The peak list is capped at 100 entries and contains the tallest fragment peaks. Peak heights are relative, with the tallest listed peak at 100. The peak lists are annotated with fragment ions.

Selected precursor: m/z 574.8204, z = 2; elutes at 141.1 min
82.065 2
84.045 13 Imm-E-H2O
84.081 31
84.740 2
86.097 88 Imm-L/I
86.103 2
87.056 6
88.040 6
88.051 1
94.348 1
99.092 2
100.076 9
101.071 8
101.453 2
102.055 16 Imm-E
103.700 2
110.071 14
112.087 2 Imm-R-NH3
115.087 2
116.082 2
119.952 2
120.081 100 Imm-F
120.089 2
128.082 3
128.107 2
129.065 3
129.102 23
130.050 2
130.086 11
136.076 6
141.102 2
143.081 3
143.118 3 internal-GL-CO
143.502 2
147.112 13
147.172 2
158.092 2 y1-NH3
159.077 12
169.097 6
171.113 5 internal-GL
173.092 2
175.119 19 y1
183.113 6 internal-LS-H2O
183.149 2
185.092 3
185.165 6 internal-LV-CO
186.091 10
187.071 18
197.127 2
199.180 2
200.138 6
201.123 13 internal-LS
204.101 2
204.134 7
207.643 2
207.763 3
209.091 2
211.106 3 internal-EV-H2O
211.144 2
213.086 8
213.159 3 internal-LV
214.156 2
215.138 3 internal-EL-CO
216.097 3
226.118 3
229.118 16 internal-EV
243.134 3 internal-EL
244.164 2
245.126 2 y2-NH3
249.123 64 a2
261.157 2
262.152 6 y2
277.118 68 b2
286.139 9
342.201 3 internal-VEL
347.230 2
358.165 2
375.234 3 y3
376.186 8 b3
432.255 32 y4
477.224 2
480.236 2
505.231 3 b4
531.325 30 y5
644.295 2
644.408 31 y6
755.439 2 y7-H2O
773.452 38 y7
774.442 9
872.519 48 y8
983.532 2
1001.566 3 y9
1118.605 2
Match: FEVELVGLSR
Assignment confidence: 99%
Alternative assignments: none
Modified residues: none
Elemental formula: C52H85N13O16
Error: +2.2 ppm
Matched intensity: 68%
Cleavages seen: 9 of 9
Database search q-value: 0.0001
Neutral mass: 1147.626 Da
Order not shown by the fragments: none

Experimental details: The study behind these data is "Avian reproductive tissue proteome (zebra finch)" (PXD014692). In terms of species, the sample is from Taeniopygia guttata. Recorded for this sample: run type: fraction series; extract: RIPA buffer protein extract, SDS-PAGE in-gel tryptic digest. Digestion protease: trypsin. The peptide ions were fragmented by HCD; the mass spectrometer was Q Exactive.